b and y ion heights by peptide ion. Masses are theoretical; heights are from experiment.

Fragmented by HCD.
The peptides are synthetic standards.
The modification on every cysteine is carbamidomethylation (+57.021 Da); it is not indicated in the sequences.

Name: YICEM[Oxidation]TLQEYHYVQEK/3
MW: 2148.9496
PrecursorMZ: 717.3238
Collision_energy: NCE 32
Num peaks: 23
147.113 41 y(1)
276.155 47 y(2)
277.155 62 b(2)
402.206 22 y(6)^2
404.214 35 y(3)
437.185 25 b(3)
483.738 11 y(7)^2
503.282 61 y(4)
548.259 8 y(8)^2
612.288 11 y(9)^2
666.346 90 y(5)
668.830 42 y(10)^2
719.354 41 y(11)^2
792.872 31 y(12)^2
803.405 76 y(6)
857.393 13 y(13)^2
937.408 100 y(14)^2
937.908 28 b(14)^2
966.468 59 y(7)
1095.510 78 y(8)
1223.569 69 y(9)
1336.653 36 y(10)
1437.701 29 y(11)

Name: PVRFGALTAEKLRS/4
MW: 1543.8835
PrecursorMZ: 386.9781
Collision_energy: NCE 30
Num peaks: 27
106.050 47 y(1)
177.118 2 b(3)^2
197.128 6 b(2)
252.169 7 y(4)^2
262.151 15 y(2)
314.682 17 b(6)^2
316.690 6 y(5)^2
352.208 23 y(6)^2
353.230 8 b(3)
371.224 15 b(7)^2
375.235 79 y(3)
402.732 34 y(7)^2
421.748 11 b(8)^2
450.261 19 y(12)^3
457.266 5 b(9)^2
459.274 10 y(8)^2
483.284 100 y(13)^3
503.330 78 y(4)
557.319 5 b(5)
628.357 36 b(6)
632.373 67 y(5)
642.377 30 b(12)^2
703.410 66 y(6)
741.441 21 b(7)
804.457 30 y(7)
842.488 9 b(8)
913.525 3 b(9)

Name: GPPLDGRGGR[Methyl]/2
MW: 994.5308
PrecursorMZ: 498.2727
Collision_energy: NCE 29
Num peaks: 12
155.081 29 b(2)
189.135 14 y(1)
252.134 5 b(3)
258.654 100 y(5)^2
303.178 3 y(3)
316.167 3 y(6)^2
421.236 13 y(8)^2
469.762 15 y(9)^2
480.245 18 b(5)
516.300 16 y(5)
631.327 4 y(6)
841.464 13 y(8)